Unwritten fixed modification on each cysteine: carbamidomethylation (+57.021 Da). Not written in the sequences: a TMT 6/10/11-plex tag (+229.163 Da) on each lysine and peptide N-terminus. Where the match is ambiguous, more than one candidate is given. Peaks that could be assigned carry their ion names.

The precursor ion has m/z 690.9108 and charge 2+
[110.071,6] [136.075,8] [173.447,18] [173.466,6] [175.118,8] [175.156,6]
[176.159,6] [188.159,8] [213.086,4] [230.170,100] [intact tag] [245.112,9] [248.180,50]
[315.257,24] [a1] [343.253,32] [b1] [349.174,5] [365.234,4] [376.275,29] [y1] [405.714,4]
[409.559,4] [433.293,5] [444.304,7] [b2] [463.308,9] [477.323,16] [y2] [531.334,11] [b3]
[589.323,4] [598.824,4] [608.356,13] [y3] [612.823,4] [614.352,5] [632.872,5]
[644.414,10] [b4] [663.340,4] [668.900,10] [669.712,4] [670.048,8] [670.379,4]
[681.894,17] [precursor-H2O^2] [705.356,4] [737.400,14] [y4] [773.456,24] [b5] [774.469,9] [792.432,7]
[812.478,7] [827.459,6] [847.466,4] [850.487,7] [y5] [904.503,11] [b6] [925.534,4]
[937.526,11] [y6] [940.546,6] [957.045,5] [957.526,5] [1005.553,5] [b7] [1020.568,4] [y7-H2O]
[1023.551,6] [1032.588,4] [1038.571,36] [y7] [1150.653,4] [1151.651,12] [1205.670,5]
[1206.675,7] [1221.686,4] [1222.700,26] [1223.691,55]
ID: ITSLEMTK
Estimated confidence: 99%
Close rivals: nothing close
Mods: only the fixed ones | Formula: C55[13C]8H111N11[15N]2O18S | Calculated monoisotopic mass: 1379.8100 Da | Precursor error: -2.1 ppm | Intensity explained: 49% | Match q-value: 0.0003 | Order taken from the database: none

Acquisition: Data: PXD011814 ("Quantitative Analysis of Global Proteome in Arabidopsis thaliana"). Organism: Arabidopsis thaliana. Digestion protease: trypsin. Which instrument and fragmentation? Q Exactive and HCD.